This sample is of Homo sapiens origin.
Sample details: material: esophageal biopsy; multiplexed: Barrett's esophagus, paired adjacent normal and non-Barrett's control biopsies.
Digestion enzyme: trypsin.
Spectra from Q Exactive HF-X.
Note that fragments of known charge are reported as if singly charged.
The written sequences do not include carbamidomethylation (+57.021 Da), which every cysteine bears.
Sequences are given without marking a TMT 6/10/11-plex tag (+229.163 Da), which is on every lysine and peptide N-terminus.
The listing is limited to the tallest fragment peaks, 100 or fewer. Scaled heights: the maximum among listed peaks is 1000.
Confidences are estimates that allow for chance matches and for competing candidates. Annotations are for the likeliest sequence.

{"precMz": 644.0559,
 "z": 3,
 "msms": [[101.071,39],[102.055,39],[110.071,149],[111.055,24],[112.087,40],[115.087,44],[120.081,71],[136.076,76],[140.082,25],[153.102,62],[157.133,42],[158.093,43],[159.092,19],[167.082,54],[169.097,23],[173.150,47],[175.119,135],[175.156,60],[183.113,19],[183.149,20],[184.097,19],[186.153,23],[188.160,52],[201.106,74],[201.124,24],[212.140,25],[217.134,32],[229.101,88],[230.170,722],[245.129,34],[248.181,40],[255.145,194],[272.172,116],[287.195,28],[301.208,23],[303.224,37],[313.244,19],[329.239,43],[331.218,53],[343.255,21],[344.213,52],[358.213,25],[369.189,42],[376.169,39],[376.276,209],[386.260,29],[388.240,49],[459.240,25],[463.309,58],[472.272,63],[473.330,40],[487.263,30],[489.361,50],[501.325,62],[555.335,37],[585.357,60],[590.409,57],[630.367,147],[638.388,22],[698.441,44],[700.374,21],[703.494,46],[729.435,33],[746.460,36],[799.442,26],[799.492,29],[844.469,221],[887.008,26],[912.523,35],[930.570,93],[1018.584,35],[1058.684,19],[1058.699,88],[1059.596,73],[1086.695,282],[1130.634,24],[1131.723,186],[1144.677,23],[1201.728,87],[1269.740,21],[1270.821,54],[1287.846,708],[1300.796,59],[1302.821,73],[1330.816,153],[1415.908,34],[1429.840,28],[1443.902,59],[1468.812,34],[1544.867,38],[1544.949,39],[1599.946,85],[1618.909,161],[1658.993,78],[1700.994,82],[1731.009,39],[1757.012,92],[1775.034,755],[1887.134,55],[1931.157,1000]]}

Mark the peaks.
{"175.119": "y1 +R", "272.172": "y2 +P", "487.263": "y4 +TN", "844.469": "y7 +PFI", "1201.728": "y8 +K", "1300.796": "y9 +V", "1429.840": "y10 +E", "1599.946": "y12 +GL", "331.218": "b1 +T", "388.240": "b2 +G", "501.325": "b3 +L", "630.367": "b4 +E", "729.435": "b5 +V", "1086.695": "b6 +K", "1330.816": "b8 +PF", "1443.902": "b9 +I", "1544.949": "b10 +T", "1658.993": "b11 +N", "158.093": "y1-NH3", "255.145": "y2-NH3", "369.189": "y3-NH3", "303.224": "a1", "473.330": "a3", "1058.699": "a6", "1302.821": "a8", "1415.908": "a9", "638.388": "prec-NH3^3", "358.213": "internal PFI", "102.055": "E immonium", "112.087": "R-NH3 immonium", "120.081": "F immonium", "230.170": "whole tag"}

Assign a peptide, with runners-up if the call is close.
{"TGLEVKPFITNPR": "very strong, 99%"}

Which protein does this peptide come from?
Aspartoacylase (ASPA, P45381), residues 44 to 56.

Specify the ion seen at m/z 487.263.
The m/z 487.263 peak is y4, meaning the last 4 residues (TNPR), charge 1+.

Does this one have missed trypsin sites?
No site was missed.

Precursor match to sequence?
The m/z should be 644.0557 in theory, so the error is +0.3 ppm.